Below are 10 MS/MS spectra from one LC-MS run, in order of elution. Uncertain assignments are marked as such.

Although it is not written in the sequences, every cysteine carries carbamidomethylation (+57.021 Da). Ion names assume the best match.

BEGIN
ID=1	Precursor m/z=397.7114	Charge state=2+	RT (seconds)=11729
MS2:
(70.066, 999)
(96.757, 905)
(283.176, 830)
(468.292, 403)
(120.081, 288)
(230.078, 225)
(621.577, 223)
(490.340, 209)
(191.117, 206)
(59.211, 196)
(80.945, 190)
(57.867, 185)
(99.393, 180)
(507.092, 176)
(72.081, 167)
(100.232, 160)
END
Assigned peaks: 468.29 -> y4, 283.18 -> y5(2+), 230.08 -> b2, 70.07 -> imm P, 72.08 -> imm V
Candidate sequences:
* DNPPVPR (confidence 0.90)

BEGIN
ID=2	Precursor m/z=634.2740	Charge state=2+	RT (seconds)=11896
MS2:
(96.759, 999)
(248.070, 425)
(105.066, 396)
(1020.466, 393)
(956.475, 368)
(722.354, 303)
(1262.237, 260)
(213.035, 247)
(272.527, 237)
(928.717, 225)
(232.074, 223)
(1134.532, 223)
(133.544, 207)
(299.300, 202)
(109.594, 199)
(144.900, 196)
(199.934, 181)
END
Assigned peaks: 1020.47 -> y9, 248.07 -> b2, 956.48 -> y9-64
Candidate sequences:
* SCPTTNM(ox)DGIR (confidence 0.60)
* another sequence or form (confidence 0.40)

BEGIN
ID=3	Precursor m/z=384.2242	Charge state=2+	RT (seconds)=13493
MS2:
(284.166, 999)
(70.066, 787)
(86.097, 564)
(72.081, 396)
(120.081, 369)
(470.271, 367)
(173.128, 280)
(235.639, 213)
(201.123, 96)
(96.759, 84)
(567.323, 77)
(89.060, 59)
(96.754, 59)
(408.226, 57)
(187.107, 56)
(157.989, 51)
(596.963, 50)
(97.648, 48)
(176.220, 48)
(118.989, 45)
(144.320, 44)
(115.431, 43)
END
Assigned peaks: 470.27 -> y4, 235.64 -> y4(2+), 567.32 -> y5, 284.17 -> y5(2+), 201.12 -> b2, 173.13 -> a2, 70.07 -> imm P, 86.10 -> imm L/I
Candidate sequences:
* ISPPTPR (confidence 0.75)
* another sequence or form (confidence 0.25)

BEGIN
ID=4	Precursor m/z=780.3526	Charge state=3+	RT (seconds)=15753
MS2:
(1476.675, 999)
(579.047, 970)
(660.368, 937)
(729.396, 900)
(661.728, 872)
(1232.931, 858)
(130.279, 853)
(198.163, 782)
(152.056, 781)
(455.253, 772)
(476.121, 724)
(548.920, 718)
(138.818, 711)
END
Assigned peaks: 660.37 -> y6, 1476.68 -> y14
Candidate sequences:
* VTSTECNAKGDNESDADLTGVR (confidence 0.60)
* another sequence or form (confidence 0.40)

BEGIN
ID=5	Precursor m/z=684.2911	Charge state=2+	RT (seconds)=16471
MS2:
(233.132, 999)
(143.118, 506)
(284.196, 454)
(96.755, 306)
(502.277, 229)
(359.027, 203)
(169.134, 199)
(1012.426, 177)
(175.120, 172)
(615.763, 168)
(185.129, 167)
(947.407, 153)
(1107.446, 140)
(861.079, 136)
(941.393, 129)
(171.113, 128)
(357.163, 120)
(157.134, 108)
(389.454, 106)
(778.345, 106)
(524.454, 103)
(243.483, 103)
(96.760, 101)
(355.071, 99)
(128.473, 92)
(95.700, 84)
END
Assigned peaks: 175.12 -> y1, 502.28 -> y4, 947.41 -> y8, 1107.45 -> y9, 233.13 -> a2
Candidate sequences:
* M(ox)LCNDDTPMVR (confidence 0.90)

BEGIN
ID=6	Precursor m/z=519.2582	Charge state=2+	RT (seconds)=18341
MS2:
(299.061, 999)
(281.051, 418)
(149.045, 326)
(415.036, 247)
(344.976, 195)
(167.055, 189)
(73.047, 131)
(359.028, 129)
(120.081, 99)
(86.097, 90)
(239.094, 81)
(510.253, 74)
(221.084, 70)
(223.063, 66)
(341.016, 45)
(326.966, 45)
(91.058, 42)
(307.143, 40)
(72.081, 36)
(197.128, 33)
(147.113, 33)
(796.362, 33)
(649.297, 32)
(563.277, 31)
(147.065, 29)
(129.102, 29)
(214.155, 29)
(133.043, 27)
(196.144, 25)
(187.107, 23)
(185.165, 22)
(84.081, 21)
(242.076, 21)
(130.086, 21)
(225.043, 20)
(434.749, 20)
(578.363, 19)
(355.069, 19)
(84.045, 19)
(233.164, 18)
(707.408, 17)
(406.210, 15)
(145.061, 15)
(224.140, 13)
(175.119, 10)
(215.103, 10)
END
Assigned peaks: 147.11 -> y1, 307.14 -> y2, 406.21 -> y3, 649.30 -> y5, 796.36 -> y6, 129.10 -> y1-18, 130.09 -> y1-17, 224.14 -> b2-18, 214.16 -> a2, 510.25 -> p-18(2+), 72.08 -> imm V, 84.05 -> imm Q-17, 84.08 -> imm K-17, 86.10 -> imm L/I, 120.08 -> imm F, 133.04 -> imm C(cam)
Candidate sequences:
* QLFDQVCK (confidence 0.90)

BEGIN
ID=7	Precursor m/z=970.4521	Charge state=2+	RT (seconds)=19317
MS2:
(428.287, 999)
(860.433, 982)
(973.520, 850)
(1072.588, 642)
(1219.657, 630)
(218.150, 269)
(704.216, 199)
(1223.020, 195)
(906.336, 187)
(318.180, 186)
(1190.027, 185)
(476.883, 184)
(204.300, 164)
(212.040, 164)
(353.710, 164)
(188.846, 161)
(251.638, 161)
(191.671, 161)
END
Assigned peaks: 218.15 -> y2, 428.29 -> y4, 860.43 -> y8, 973.52 -> y9, 1072.59 -> y10, 1219.66 -> y11, 704.22 -> b7-17, 318.18 -> AFV internal
Candidate sequences:
* NSGDM(ox)EAFVISSEEPIAK (confidence 0.90)

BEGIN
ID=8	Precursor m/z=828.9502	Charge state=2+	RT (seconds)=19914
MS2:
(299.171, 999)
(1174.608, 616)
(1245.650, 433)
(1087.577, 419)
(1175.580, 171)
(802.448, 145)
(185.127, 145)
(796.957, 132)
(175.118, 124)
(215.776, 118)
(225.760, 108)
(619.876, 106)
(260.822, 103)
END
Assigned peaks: 175.12 -> y1, 802.45 -> y8, 1087.58 -> y11, 1174.61 -> y12, 1245.65 -> y13, 185.13 -> b2, 299.17 -> b3
Candidate sequences:
* IANLASGLDTGSTPIAR (confidence 0.90)

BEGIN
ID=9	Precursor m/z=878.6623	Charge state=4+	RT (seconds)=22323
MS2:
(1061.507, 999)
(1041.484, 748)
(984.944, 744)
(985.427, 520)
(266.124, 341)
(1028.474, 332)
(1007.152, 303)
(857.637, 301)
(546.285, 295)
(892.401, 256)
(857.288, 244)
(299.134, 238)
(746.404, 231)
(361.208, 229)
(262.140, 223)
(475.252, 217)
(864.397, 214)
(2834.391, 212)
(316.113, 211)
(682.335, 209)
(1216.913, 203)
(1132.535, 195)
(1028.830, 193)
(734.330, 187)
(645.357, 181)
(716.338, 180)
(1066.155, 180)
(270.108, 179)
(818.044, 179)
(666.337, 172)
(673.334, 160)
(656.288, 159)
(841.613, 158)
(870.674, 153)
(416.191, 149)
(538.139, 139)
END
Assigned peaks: 262.14 -> y2, 361.21 -> y3, 475.25 -> y4, 546.29 -> y5, 645.36 -> y6, 746.40 -> y7, 1061.51 -> y10, 1132.54 -> y11, 416.19 -> b4, 666.34 -> b6, 734.33 -> b13(2+), 984.94 -> b18(2+), 1041.48 -> b19(2+), 270.11 -> PGD internal, 299.13 -> PSN internal, 316.11 -> GEE internal
Candidate sequences:
* ACALHIEETCKPGDSIADLPSNAGEETVANVDK (confidence 0.90)

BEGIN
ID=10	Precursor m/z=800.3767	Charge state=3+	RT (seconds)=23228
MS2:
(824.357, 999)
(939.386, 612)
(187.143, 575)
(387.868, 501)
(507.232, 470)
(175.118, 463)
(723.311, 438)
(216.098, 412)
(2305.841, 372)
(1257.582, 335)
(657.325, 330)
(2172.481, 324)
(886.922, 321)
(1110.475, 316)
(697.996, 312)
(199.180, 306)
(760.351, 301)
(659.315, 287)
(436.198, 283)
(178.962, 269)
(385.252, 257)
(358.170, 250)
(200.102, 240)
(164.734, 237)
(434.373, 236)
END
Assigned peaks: 175.12 -> y1, 436.20 -> y3, 507.23 -> y4, 723.31 -> y6, 824.36 -> y7, 939.39 -> y8, 358.17 -> b4, 659.32 -> y6-64
Candidate sequences:
* SAAQFLESQISQGLDTSEAM(ox)NR (confidence 0.90)

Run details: The biological material was derived from Trichoplax sp. H2. Sample details: material: whole animals. Proteolytic enzyme: trypsin. Setup: Q Exactive, HCD.